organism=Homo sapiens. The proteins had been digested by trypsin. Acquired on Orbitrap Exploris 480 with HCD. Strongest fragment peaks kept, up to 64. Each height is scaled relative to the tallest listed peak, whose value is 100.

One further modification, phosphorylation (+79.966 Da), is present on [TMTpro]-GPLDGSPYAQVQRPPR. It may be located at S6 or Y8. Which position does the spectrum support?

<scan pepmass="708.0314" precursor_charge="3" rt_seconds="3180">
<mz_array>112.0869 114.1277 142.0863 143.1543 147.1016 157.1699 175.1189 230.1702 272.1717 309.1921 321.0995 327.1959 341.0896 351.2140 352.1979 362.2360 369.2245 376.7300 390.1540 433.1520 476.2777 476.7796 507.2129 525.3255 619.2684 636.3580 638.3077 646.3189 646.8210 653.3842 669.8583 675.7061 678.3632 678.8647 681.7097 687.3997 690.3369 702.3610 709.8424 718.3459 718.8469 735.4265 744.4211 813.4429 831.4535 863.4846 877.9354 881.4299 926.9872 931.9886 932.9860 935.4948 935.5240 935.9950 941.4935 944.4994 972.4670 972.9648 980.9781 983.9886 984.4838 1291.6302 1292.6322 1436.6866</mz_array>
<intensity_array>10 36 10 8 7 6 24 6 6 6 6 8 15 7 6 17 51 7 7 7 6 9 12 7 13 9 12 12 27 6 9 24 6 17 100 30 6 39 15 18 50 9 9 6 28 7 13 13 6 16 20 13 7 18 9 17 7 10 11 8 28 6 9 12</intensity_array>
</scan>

Looking at y10²⁺ at 646.3189, b6 at 831.4535 and y10 at 1291.6302, the match is with Y8, not with S6. site: Y8 | peptide: [TMTpro]-GPLDGSPY[Phospho]AQVQRPPR.

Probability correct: 0.99
Interpreted peaks:
369.2245 → y3
702.3610 → precursor-NH3³⁺
687.3997 → b4
831.4535 → b6
175.1189 → y1
718.3459 → y12²⁺
362.2360 → b1
646.3189 → y10²⁺
112.0869 → imm(R-NH3)
744.4211 → b5
1292.6322 → y10+i
636.3580 → y5-NH3
735.4265 → y6-NH3
327.1959 → y5²⁺
863.4846 → y7-NH3
351.2140 → y3-H2O
525.3255 → y4
376.7300 → y6²⁺
653.3842 → y5
813.4429 → b6-H2O
1291.6302 → y10
352.1979 → y3-NH3
476.2777 → y8²⁺
272.1717 → y2